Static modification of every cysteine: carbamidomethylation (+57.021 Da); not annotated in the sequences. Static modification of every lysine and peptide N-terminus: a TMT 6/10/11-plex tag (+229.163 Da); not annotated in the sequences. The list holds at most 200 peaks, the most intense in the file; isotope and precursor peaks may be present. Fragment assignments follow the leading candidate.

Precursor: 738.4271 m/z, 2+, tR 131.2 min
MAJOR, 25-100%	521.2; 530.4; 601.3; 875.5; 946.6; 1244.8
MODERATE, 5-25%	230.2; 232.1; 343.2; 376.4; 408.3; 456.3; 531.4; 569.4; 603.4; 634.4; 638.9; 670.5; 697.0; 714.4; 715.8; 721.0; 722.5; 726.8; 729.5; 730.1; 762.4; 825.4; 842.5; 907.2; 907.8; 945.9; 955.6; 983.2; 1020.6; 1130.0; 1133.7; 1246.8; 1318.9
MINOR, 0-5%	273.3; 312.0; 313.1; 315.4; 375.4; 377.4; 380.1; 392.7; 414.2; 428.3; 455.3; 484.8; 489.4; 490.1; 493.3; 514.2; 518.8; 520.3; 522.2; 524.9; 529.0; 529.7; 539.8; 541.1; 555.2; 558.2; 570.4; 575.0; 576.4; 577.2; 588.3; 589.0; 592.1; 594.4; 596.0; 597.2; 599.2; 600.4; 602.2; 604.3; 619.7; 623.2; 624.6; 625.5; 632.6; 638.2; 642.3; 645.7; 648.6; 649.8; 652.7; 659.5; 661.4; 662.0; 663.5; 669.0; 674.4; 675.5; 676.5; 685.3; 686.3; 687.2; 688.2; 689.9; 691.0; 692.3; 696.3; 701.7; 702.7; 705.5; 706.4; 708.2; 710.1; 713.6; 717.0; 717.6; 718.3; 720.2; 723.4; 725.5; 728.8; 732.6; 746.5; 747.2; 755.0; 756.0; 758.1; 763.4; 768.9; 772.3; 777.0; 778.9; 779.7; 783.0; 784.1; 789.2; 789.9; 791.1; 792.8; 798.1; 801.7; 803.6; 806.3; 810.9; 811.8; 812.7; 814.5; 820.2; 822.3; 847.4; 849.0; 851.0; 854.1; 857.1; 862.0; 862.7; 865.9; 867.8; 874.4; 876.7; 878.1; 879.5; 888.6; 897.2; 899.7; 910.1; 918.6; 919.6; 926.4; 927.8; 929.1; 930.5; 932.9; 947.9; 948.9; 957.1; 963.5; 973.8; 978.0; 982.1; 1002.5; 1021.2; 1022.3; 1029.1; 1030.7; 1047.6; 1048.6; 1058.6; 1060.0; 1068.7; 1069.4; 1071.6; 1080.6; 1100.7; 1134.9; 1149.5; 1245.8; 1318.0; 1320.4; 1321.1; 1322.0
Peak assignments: 232.1 y2+ | 588.3 y6+ | 1020.6 y10+ | 1133.7 y11+ | 343.2 b1+ | 456.3 b2+ | 569.4 b3+ | 670.5 b4+ | 1058.6 b8+ | 1244.8 b10+ | 315.4 a1+ | 729.5 precursor-H2O++ | 1245.8 b10+ M+1
Leading candidate: LLLTMSGLADGR
Est. probability: 0.90
Other contenders: n/a
Modifications: only the fixed ones; Mass error: +1.1 ppm; Intensity explained: 10%; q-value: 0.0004; Source protein: tRNA-splicing endonuclease positive effector (PAPYR_10549, A0ABQ8U5S2); Position in protein: 2782-2793; Stretches of unproven order: M5-S6, G7-L8, A9-D10, G11-R12

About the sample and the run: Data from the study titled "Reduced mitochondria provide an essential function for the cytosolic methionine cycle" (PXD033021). The sample analysed here came from Paratrimastix pyriformis. Sample conditions: material: cells; tmt channels: differential centrifugation subcellular fractions (LOPIT). Proteins were subjected to digestion with trypsin. How were the spectra acquired? On Orbitrap Fusion, using CID. Fragments were measured at unit resolution, so match them within 0.5 m/z.